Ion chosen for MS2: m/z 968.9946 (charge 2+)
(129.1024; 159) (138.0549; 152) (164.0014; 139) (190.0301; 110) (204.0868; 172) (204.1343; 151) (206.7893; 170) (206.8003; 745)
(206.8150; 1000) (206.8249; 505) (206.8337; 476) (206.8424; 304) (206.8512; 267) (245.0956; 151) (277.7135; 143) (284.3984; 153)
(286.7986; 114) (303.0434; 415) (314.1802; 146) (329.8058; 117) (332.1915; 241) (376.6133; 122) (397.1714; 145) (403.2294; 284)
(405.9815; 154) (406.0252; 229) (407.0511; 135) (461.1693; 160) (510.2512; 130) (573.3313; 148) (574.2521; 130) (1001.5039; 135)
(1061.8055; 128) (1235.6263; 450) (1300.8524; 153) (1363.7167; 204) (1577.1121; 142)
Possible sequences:
1. M(ox)PSEIKGLEFSEGLAQGK, 99%
Chemical formula: C84H137N21O29S | Cleavages seen: 9 of 17 | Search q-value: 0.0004 | Protein match: Noggin (NOG, Q13253) | Protein positions: 116-133 | Species: Homo sapiens | Order not fixed by the main ion series: M1-P2, S3-E4, G7-E9, F10-E12, G13-L14, G17-K18
Peak annotations: [(129.1024, "y1-H2O"), (204.1343, "y2"), (245.0956, "b2"), (314.1802, "y3-H2O"), (332.1915, "y3"), (397.1714, "b4-CH4SO"), (403.2294, "y4"), (461.1693, "b4"), (510.2512, "b5-CH4SO"), (573.3313, "y6"), (574.2521, "b5"), (1001.5039, "b9"), (1235.6263, "y12"), (1363.7167, "y13")]

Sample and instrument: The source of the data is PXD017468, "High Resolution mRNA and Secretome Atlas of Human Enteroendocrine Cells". This one is from Homo sapiens. Conditions of this sample: material: organoid conditioned medium; treatment: forskolin; dose: 10 µM; time: 24 h secretion after 5 days differentiation; extract: 10 kDa filtrate, endogenous peptides. Digestion: trypsin. Instrument = Q Exactive HF; fragmentation = HCD.